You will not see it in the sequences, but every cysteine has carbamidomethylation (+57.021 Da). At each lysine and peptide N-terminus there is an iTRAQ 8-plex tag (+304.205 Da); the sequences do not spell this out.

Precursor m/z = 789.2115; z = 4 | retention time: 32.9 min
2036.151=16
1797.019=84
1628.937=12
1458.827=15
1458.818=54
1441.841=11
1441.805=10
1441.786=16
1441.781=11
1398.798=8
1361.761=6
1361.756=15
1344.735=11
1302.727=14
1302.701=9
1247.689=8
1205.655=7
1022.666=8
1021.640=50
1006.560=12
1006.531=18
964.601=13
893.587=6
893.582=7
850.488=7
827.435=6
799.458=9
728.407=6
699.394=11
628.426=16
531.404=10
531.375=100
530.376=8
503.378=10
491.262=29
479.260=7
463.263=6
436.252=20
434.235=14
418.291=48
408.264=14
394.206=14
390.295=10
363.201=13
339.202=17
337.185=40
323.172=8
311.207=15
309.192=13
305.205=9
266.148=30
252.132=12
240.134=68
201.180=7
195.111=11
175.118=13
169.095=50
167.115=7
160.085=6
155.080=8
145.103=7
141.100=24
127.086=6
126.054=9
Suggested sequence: LLPPPAAGPPAAPAAVPPAAVPARPTAPASR
Estimated probability: 90%
PTMs: only the fixed ones
Elemental formula: C138[13C]7H237N40[15N]O37
Bonds covered: 13 of 30
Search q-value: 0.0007
Protein match: Serine/threonine-protein kinase SIK3 (Sik3, Q6P4S6)
Taxon: Mus musculus
Measured neutral mass: 3152.817 Da
Order taken from the database: P4-A6, P10-A12, A15-V16, P18-S30
Peak identities:
127.086: int. GP-CO
155.080: int. GP
175.118: y1
195.111: int. PP
240.134: int. PAA
266.148: int. PPA
323.172: int. AGPP
337.185: int. PPAA
339.202: int. PAAV
363.201: int. PPPA
390.295: a1
394.206: int. PPAAG
418.291: b1
436.252: int. PAAVP
479.260: int. PAAPAA
491.262: int. PPPAAG
503.378: a2
531.375: b2
628.426: b3
850.488: y18^2
893.582: b6
964.601: b7
1006.531: y10-NH3
1021.640: b8
1247.689: y13-NH3
1344.735: y14-NH3
1361.761: y14
1441.786: y15-NH3
1458.818: y15
1628.937: y17
1797.019: y19
2036.151: y22

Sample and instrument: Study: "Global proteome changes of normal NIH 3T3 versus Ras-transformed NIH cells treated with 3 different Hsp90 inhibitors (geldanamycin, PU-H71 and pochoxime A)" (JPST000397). This one is from Mus musculus. Sample conditions: material: cultured fibroblast cells; time: 24 h treatment; medium: DMEM with 10% fetal bovine serum; mixed in run: normal NIH-3T3 and Ras-transformed NIH-3T3 cells treated with vehicle (DMSO), geldanamycin, PU-H71 or pochoxime A. Peptides were produced with trypsin as the protease. The measurements were made on TripleTOF 5600.